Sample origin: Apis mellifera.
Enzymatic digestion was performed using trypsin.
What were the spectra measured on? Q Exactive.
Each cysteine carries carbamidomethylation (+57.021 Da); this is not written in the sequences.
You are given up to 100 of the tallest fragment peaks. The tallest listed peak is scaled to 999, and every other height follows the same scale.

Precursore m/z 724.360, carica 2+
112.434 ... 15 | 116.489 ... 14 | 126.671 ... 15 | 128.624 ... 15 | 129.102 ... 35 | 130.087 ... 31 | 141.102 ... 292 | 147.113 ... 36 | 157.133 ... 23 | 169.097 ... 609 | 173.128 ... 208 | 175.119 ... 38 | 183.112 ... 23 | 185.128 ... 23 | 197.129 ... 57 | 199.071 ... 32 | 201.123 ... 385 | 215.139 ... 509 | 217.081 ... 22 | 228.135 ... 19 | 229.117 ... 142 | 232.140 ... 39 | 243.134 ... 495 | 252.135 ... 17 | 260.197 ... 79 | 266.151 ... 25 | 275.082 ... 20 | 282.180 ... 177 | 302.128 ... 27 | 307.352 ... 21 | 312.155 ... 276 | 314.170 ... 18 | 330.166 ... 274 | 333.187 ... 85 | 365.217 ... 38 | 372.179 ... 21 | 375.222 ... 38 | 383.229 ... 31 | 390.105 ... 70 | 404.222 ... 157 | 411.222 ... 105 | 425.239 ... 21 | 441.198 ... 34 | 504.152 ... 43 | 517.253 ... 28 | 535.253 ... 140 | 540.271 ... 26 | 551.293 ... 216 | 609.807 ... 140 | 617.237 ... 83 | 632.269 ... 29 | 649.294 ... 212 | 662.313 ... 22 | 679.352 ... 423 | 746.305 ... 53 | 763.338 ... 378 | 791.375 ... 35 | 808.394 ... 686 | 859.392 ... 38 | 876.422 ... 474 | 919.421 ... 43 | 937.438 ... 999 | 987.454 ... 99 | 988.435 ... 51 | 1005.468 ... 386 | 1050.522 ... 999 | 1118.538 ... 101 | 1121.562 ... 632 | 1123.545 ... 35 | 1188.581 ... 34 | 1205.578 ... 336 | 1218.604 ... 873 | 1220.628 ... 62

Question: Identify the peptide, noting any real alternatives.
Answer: LESLELNNCDLK
P(correct): 99%

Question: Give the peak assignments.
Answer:
129.102 → y1-H2O
130.087 → y1-NH3
147.113 → y1
215.139 → a2
243.134 → b2
260.197 → y2
312.155 → b3-H2O
330.166 → b3
375.222 → y3
390.105 → internal NCD
425.239 → b4-H2O
504.152 → internal NNCD
535.253 → y4
632.269 → y5-NH3
649.294 → y5
746.305 → y6-NH3
763.338 → y6
859.392 → y7-NH3
876.422 → y7
987.454 → y8-H2O
988.435 → y8-NH3
1005.468 → y8
1118.538 → y9
1205.578 → y10

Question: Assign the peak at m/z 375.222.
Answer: You are looking at y3 at m/z 375.222, which corresponds to the last 3 residues (DLK), charge 1+.

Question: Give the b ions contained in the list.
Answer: b2 and b3.

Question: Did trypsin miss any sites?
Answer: The peptide contains none.

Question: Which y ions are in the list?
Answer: y1, y2, y3, y4, y5, y6, y7, y8, y9 and y10.